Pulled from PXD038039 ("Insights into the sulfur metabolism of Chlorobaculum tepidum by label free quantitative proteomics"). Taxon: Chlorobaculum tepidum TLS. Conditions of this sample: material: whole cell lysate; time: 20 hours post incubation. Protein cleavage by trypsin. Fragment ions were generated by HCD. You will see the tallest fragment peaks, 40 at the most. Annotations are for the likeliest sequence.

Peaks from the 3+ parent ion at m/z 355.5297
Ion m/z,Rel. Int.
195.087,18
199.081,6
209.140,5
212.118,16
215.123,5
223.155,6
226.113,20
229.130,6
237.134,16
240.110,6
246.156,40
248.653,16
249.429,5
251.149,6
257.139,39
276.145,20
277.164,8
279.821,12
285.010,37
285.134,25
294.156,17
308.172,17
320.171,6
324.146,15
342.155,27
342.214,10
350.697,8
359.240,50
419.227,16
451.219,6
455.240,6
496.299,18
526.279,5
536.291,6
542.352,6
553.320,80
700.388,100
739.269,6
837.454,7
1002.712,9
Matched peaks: int. GH = 195.087 | int. VH-28 = 209.140 | int. HL-28 = 223.155 | y2-17 = 229.130 | int. VH = 237.134 | y2 = 246.156 | y4^2 = 248.653 | int. HL = 251.149 | int. HF-28 = 257.139 | y5^2 = 277.164 | y7^3 = 279.821 | int. HF = 285.134 | int. GVH = 294.156 | int. GHL = 308.172 | int. HFG = 342.155 | y3-17 = 342.214 | y6^2 = 350.697 | y3 = 359.240 | y7^2 = 419.227 | int. FGHL = 455.240 | y4 = 496.299 | y5-17 = 536.291 | y5 = 553.320 | y6 = 700.388 | y7 = 837.454
Possible peptides:
1. AGVHFGHLAR	firm
Modifications: none
Precursor mass error: -0.3 ppm
Protein: Small ribosomal subunit protein uS2 (rpsB, Q8KBK6)
Residues: 13-22
Precursor neutral mass: 1063.567 Da
Residues the ladder does not order: A1-V3, A9-R10